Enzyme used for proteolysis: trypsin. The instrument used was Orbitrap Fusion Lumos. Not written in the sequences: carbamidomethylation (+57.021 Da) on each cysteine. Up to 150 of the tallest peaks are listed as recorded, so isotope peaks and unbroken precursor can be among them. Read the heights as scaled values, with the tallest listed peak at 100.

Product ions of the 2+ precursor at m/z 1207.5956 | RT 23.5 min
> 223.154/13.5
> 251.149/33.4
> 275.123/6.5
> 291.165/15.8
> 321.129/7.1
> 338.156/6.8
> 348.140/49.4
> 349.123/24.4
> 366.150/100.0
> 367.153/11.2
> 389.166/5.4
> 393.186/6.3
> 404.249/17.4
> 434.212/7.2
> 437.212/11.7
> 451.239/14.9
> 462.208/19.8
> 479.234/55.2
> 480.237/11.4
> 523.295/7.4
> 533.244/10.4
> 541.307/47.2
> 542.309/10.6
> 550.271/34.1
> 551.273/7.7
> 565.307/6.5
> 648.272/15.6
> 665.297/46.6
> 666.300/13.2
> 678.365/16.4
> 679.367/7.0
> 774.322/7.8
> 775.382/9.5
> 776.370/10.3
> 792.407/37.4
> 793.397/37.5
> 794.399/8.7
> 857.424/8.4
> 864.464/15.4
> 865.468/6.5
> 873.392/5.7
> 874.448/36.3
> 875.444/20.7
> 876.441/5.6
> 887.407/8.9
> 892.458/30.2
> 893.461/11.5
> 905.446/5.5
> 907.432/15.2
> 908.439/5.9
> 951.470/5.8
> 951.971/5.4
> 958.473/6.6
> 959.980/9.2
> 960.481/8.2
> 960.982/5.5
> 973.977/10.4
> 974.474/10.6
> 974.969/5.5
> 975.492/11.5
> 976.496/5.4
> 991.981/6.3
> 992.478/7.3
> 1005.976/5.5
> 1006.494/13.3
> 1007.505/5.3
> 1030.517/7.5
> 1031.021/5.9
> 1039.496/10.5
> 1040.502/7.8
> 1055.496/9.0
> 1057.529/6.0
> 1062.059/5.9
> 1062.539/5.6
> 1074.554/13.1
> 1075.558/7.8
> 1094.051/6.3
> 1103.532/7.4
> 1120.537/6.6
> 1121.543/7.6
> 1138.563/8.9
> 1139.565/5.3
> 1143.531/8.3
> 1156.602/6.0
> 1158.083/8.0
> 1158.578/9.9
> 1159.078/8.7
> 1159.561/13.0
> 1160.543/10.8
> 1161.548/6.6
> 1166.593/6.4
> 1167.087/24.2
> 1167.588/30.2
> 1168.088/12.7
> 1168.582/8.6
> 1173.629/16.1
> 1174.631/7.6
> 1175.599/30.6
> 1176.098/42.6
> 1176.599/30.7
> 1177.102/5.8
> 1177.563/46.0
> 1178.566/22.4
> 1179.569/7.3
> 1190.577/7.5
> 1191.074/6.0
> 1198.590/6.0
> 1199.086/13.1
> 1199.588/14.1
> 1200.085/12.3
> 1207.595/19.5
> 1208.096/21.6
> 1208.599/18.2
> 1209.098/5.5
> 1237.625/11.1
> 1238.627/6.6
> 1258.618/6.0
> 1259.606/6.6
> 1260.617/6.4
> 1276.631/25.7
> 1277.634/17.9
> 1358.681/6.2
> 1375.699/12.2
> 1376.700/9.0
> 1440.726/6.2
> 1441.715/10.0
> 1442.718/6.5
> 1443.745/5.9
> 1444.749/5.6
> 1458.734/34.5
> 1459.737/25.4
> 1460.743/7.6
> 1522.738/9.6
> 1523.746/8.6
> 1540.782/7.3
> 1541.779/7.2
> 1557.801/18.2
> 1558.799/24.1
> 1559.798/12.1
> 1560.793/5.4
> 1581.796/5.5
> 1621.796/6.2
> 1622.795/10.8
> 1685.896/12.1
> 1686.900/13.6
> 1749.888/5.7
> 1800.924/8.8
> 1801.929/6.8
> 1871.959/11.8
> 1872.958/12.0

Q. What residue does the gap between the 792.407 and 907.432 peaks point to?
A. The gap amounts to 115.025; the matching residue is aspartate (D) at residue mass 115.027.

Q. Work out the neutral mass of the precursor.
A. 2413.177 Da, which is the difference m/z − 1.00728 multiplied by 2.

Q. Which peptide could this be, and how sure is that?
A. NNHLADKVM[Oxidation]VVGNVDNHHLSGK (confident)

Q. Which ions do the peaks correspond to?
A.
internal HL-CO 223.15
internal HL 251.15
internal HH 275.12
y3 291.17
a3 338.16
b3-H2O 348.14
b3-NH3 349.12
b3 366.15
b3 13C 367.15
internal NHH 389.17
y4 404.25
internal HLAD 437.21
a4 451.24
b4-NH3 462.21
b4 479.23
b4 13C 480.24
y5-H2O 523.30
b5-NH3 533.24
y5 541.31
y5 13C 542.31
b5 550.27
b5 13C 551.27
b6-NH3 648.27
b6 665.30
b6 13C 666.30
y6 678.37
y6 13C 679.37
b7-H2O 775.38
b7-NH3 776.37
y7 792.41
b7 793.40
b7 13C 794.40
a8 864.46
a8 13C 865.47
b8-H2O 874.45
b8-H2O 13C 875.44
b8-H2O 13C2 876.44
b8 892.46
b8 13C 893.46
y8 907.43
y8 13C 908.44
b9-CH4SO 975.49
b9-CH4SO 13C 976.50
b18++ 1005.98
y9 1006.49
y9 13C 1007.51
b9 1039.50
b9 13C 1040.50
y10 1120.54
b10-NH3 1121.54
b10 1138.56
b10 13C 1139.57
y11-H2O 1159.56
y11-NH3 1160.54
y11-NH3 13C 1161.55
b11-CH4SO 1173.63
b11-CH4SO 13C 1174.63
parent-CH4SO++ 1175.60
parent-CH4SO++ 13C 1176.10
parent-CH4SO++ 13C2 1176.60
parent-CH4SO++ 13C3 1177.10
y11 1177.56
y11 13C 1178.57
y11 13C2 1179.57
parent-H2O++ 1198.59
parent-NH3++ 1199.09
parent-NH3++ 13C 1199.59
parent-NH3++ 13C2 1200.09
parent++ 1207.60
parent++ 13C 1208.10
parent++ 13C2 1208.60
parent++ 13C3 1209.10
b11 1237.63
b11 13C 1238.63
y12-H2O 1258.62
y12-NH3 1259.61
y12-NH3 13C 1260.62
y12 1276.63
y12 13C 1277.63
y13-NH3 1358.68
y13 1375.70
y13 13C 1376.70
y14-CH4SO 1458.73
y14-CH4SO 13C 1459.74
y14-CH4SO 13C2 1460.74
y14 1522.74
y14 13C 1523.75
y15-CH4SO 1557.80
b15-CH4SO 1558.80
b15-CH4SO 13C 1559.80
b15-CH4SO 13C2 1560.79
y15 1621.80
b15 1622.80
y16-CH4SO 1685.90
y16-CH4SO 13C 1686.90
y16 1749.89
y17-CH4SO 1800.92
y17-CH4SO 13C 1801.93
y18-CH4SO 1871.96
y18-CH4SO 13C 1872.96

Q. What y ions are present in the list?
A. y3, y4, y5, y6, y7, y8, y9, y10, y11, y12, y13, y14, y15 and y16.

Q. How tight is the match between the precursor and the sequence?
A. The computed m/z is 1207.6033; the error is therefore -6.4 ppm.

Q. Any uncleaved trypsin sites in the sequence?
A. 1 (after K7).